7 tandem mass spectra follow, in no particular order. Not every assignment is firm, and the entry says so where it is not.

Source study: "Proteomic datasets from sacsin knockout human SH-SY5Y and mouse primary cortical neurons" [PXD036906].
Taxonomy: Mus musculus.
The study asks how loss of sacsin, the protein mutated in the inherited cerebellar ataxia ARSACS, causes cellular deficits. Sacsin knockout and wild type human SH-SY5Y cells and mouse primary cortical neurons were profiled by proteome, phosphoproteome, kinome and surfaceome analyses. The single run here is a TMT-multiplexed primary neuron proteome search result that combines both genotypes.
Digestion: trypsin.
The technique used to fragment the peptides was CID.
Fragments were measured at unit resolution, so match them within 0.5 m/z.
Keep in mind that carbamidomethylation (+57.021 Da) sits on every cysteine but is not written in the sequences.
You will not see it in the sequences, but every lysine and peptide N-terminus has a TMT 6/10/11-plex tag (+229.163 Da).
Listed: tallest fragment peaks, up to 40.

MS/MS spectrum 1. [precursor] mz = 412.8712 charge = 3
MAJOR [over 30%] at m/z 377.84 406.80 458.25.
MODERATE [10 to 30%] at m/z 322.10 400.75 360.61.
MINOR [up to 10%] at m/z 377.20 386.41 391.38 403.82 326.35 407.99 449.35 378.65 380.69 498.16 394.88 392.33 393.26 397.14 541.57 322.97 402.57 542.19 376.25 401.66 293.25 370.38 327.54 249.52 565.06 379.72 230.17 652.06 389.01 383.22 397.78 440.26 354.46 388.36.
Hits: {"MHSSQDFR": "weak, 45%", "anything else": "weak, 55%"}
Annotation: y2 322.10, y6²⁺ 370.38, b5²⁺ 400.75, precursor-H2O³⁺ 406.80, b6²⁺ 458.25, b2 498.16

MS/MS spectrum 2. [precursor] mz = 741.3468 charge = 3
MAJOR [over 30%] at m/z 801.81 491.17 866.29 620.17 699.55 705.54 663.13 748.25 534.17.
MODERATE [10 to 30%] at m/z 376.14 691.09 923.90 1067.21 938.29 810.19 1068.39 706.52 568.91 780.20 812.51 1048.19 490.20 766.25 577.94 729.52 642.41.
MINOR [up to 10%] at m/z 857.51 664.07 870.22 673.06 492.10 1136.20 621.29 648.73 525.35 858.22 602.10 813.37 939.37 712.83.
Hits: unassigned

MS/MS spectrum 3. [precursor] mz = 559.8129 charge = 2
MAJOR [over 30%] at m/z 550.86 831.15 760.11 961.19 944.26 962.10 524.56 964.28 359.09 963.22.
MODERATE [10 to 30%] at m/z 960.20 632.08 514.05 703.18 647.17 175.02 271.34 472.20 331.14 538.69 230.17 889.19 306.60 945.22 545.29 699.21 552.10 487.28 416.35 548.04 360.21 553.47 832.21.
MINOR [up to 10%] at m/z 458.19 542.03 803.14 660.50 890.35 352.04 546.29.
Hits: {"ELCAQLR": "strong, 90%"}
Protein match: Zinc finger SWIM domain-containing protein 8 (Zswim8, Q3UHH1)
Annotation: y1 175.02, a1 331.14, b1 359.09, b1 isotope 360.21, b2 472.20, y4 487.28, precursor-H2O²⁺ 550.86, b3 632.08, y5 647.17, b4 703.18, y6 760.11, b5 831.15, b5 isotope 832.21, b6 944.26, b6 isotope 945.22

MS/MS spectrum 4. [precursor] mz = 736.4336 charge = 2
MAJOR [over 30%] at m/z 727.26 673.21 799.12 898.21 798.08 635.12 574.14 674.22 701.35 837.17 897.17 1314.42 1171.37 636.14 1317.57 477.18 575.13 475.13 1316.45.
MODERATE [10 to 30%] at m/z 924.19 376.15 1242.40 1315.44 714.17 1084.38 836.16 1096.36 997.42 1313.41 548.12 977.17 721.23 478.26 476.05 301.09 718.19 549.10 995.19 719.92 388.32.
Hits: none found

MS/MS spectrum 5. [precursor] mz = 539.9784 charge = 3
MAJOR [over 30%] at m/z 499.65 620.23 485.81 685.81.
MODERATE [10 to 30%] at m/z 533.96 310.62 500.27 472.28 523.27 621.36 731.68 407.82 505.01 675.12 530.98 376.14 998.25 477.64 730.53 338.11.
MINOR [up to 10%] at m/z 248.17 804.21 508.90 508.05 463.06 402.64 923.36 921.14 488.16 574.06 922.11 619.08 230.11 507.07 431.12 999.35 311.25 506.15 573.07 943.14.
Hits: {"RPHHWPAMK": "weak, 55%", "ELRELQDEK": "very weak, 15%", "anything else": "very weak, 30%"}
The fragments do not clearly separate these candidates.
Annotation, taking the likeliest candidate: b3²⁺ 310.62, y4²⁺ 338.11, y1 376.14, y5²⁺ 431.12, b5-H2O²⁺ 463.06, b5²⁺ 472.28, y6²⁺ 499.65, y2 507.07, precursor-H2O³⁺ 533.96, b3 620.23, b3 isotope 621.36, y4 675.12, y6 998.25, y6 isotope 999.35

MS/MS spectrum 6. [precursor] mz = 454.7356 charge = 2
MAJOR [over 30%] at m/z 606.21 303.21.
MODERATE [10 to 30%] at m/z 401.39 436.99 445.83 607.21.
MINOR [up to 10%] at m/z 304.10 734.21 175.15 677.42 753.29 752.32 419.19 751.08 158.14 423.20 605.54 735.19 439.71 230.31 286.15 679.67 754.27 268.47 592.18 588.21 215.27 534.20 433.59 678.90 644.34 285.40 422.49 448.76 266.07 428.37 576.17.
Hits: {"SSSDAGR": "weak, 60%", "anything else": "weak, 40%"}
Annotation: y1-NH3 158.14, y1 175.15, y3-NH3 286.15, y3 303.21, precursor-H2O²⁺ 445.83, b4 606.21, b4 isotope 607.21, b5 677.42, b6 734.21, b6 isotope 735.19

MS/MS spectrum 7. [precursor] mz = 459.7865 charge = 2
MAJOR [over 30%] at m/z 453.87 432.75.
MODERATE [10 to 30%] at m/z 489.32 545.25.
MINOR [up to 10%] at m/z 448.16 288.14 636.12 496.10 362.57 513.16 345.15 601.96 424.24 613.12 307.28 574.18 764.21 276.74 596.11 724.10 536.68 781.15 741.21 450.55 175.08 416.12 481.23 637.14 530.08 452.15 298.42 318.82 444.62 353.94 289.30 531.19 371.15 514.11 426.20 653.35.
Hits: unassigned